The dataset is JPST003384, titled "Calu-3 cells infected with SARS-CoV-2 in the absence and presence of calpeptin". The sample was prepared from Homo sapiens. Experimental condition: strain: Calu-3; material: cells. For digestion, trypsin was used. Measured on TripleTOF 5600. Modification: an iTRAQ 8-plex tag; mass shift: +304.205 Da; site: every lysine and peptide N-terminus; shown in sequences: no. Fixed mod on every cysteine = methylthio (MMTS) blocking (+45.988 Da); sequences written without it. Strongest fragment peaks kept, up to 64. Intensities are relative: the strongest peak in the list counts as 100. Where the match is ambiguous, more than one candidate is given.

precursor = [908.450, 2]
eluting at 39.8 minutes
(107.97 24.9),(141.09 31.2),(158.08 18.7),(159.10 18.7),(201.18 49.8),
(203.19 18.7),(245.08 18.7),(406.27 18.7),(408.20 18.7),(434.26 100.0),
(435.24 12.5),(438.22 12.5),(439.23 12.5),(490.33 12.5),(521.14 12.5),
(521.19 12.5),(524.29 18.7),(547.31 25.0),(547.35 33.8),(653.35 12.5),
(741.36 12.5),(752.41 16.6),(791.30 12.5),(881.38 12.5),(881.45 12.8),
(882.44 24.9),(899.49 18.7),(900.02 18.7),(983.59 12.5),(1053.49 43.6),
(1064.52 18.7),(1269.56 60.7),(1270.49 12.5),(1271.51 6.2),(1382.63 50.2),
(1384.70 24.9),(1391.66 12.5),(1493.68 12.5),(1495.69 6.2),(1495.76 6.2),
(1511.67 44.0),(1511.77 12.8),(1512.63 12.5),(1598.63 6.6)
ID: EISEGDEVEVYSR [very strong]
Calculated monoisotopic mass: 1814.8841 Da
Species: Homo sapiens
Order not shown by the fragments: S3-E4, G5-D6, V8-E9, V10-R13
Peak assignments: b_1+ (434.26), y_11+ (1269.56), y_12+ (1382.63), y_9+ (1053.49), b_2+ (547.35), a_1+ (406.27), y_3-NH3+ (408.20), y_4+ (524.29), b_7+ (1064.52), y_6+ (752.41), y_7+ (881.45)